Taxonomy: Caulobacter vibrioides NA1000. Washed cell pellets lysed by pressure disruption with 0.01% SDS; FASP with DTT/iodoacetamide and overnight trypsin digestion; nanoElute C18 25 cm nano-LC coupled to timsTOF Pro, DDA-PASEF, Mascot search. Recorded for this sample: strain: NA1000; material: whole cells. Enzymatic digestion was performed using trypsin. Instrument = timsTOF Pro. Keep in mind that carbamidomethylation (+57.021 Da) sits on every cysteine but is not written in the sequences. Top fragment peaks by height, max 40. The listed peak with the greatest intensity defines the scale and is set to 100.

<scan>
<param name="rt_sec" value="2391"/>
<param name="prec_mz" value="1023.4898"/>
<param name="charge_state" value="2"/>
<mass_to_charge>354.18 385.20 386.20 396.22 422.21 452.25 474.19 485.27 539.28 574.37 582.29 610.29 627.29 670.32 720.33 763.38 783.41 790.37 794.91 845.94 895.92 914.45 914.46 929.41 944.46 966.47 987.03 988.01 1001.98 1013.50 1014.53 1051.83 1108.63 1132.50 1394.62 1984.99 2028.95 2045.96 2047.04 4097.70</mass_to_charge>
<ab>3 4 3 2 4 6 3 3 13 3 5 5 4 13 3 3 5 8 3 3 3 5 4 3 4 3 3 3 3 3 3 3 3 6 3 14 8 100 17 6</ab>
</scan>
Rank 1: AALEGANYQDVMIMSYAAK [high]
Modifications: none
Calculated monoisotopic mass: 2044.9598 Da
Explained intensity: 22%
Bond coverage: 9 of 18
Source protein: Delta-aminolevulinic acid dehydratase (CCNA_01409, A0A0H3C809)
Residues: 184-202
Order not fixed by the main ion series: A1-L3, G5-Y8, Q9-D10, Y16-K19
Fragment matches: 452.25 (y4); 539.28 (y5); 670.32 (y6); 783.41 (y7); 914.45 (y8); 1013.50 (y9); 895.92 (y16++); 385.20 (b4); 790.37 (b8); 610.29 (b7-NH3)